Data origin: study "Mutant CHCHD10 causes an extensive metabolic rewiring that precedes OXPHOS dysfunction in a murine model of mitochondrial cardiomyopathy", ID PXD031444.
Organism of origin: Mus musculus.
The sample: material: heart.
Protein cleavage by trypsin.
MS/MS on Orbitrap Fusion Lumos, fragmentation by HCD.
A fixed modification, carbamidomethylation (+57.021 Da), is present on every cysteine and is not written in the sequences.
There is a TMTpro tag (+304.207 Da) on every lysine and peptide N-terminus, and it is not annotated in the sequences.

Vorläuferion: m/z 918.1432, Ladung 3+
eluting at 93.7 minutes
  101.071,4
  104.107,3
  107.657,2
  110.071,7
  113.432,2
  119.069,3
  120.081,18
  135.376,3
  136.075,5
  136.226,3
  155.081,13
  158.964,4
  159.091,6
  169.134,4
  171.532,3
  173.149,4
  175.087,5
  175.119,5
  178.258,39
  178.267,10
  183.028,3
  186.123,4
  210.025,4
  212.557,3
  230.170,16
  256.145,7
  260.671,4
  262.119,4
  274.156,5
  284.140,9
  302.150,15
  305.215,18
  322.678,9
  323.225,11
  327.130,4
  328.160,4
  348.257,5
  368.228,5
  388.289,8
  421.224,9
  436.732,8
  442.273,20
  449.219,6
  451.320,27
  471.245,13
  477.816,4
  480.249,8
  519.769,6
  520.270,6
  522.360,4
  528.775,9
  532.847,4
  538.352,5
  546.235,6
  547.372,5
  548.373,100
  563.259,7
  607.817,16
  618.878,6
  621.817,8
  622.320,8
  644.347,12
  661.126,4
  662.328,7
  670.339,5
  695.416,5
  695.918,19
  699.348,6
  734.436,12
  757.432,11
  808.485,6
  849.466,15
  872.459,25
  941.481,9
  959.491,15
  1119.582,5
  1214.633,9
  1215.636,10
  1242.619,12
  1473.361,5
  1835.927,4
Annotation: 451.320: y1, 548.373: y2, 734.436: y4, 849.466: y5, 442.273: b1, 644.347: b2, 322.678: b2++, 757.432: b3, 872.459: b4, 436.732: b4++, 959.491: b5, 480.249: b5++, 528.775: b6++, 1242.619: b7, 621.817: b7++, 670.339: b8++, 941.481: b5-H2O, 471.245: b5-H2O++, 519.769: b6-H2O++, 1214.633: a7, 155.081: int(PG), 256.145: int(PW-CO), 262.119: int(FN), 284.140: int(PW), 302.150: int(PGF), 449.219: int(PGFF), 563.259: int(PGFFN), 662.328: int(PGFFNV), 110.071: immonium H, 120.081: immonium F, 159.091: immonium W, 305.215: whole tag, 520.270: b6-H2O++ isotope, 622.320: b7++ isotope, 1215.636: a7 isotope
Best candidate: HW(ox)LDSPWPGFFNVDGEPK, probability 90%
Modified residues: oxidation on W2; Formula: C118[13C]14H184N26[15N]4O34; Backbone bonds with an ion: 12 of 17; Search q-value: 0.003; From protein: 2-oxoglutarate dehydrogenase-like, mitochondrial (Ogdhl, E9Q7L0)